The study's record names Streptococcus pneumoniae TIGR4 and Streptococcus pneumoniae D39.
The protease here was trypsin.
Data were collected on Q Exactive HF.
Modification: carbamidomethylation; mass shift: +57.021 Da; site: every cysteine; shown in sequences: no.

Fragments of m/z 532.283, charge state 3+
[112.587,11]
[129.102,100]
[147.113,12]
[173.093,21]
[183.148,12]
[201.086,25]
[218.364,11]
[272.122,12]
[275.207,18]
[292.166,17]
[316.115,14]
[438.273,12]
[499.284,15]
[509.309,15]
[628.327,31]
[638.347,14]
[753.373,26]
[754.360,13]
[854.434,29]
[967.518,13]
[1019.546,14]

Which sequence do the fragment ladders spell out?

The precursor ion at m/z 532.283 carries charge 3+, so its neutral mass is 1593.827 Da.

With water plus a proton (19.018) as the starting point, the y ladder from the C-terminus reads:
y1 147.113: +128.095 = K
y2 275.207: +128.094 = K
y3 438.273: +163.066 = Y
y4 509.309: +71.036 = A
y5 638.347: +129.038 = E
y6 753.373: +115.026 = D
y7 854.434: +101.061 = T
y8 967.518: +113.084 = L/I
Delta (MH+ - last y): 627.32 = a gap, not read here

b series, read from the N-terminus, starting from a proton (1.007):
b? 499.284: +498.277 = a gap, not read here
b? 628.327: +129.043 = E

So far the sequence reads [498.277 Da]ELTDEAYKK, with masses in place of the unread parts. Leu and Ile weigh the same, so both are written L.

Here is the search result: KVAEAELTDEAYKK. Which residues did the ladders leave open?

498.277 Da is KVAEA, whose residues add up to 498.280.
The whole peptide comes to 1593.825 Da, against 1593.827 measured.

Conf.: 99%
Peaks accounted for: 129.102 -> y(1)-H2O, 147.113 -> y(1), 173.093 -> int AE-CO, 201.086 -> int AE, 272.122 -> int AEA, 275.207 -> y(2), 292.166 -> int YK, 316.115 -> int DEA, 438.273 -> y(3), 499.284 -> b(5), 509.309 -> y(4), 628.327 -> b(6), 638.347 -> y(5), 753.373 -> y(6), 854.434 -> y(7), 967.518 -> y(8)